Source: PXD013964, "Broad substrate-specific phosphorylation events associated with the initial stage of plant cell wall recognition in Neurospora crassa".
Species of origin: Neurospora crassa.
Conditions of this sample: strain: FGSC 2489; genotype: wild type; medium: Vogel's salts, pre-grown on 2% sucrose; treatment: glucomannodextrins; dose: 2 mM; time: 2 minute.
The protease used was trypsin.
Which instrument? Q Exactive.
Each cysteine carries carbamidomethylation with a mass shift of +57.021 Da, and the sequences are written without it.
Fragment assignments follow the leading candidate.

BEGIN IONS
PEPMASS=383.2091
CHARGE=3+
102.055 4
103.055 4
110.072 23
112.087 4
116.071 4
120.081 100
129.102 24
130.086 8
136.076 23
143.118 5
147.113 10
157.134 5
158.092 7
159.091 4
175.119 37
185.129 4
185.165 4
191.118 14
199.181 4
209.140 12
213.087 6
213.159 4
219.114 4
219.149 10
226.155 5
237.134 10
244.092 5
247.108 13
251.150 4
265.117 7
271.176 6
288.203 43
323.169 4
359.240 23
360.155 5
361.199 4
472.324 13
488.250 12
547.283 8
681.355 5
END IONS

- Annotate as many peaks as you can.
  - 112.087: imm(R-NH3)
- 120.081: imm(F)
- 158.092: y1-NH3
- 175.119: y1
- 213.087: internal PD
- 226.155: b2
- 271.176: y2-NH3
- 288.203: y2
- 323.169: b3-H2O
- 360.155: internal PDF
- 488.250: b4
- 547.283: y5

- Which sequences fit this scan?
    KPDFIGSDIR	99%